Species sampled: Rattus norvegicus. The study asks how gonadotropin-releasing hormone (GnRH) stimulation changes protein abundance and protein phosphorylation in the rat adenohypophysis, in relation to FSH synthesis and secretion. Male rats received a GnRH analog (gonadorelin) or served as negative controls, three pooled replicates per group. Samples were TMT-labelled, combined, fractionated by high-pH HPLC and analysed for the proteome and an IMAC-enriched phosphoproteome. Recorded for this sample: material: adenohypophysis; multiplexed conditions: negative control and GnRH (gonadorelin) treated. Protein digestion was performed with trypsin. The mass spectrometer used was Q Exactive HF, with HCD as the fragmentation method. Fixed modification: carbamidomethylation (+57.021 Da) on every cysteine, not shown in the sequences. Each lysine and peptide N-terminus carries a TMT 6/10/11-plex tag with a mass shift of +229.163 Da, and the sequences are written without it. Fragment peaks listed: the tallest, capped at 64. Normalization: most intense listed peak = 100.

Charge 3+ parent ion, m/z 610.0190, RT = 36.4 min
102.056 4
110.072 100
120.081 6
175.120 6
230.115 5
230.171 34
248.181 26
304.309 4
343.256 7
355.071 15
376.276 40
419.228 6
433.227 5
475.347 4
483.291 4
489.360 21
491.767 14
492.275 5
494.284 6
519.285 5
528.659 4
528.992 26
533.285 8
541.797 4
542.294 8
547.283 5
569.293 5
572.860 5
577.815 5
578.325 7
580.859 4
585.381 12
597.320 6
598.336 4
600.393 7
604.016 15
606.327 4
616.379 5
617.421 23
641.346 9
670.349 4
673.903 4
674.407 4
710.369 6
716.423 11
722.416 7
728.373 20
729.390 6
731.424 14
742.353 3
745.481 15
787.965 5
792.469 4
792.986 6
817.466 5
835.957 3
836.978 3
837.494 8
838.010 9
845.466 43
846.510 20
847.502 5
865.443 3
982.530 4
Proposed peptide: ILEMEHTQQLK
Confidence: 0.99
Other contenders: none
Modified residues: only the fixed ones; Chemical formula: C75[13C]8H140N18[15N]2O23S; Theoretical neutral mass: 1827.0330 Da; Mass error: +1.2 ppm; Taxon: Rattus norvegicus; Measured neutral mass: 1827.035 Da; Residues whose order the peaks leave open: L2-E3
Matched peaks:
102.056  E immonium
110.072  H immonium
230.115  int TQ
230.171  cleaved tag
343.256  b1
376.276  y1
483.291  y6-H2O++
489.360  y2
491.767  b6++
533.285  b7-H2O++
542.294  b7++
585.381  b3
597.320  b8-H2O++
600.393  y3-NH3
604.016  prec-H2O+++
606.327  b8++
617.421  y3
670.349  b9++
716.423  b4
745.481  y4
817.466  a5
845.466  b5
982.530  b6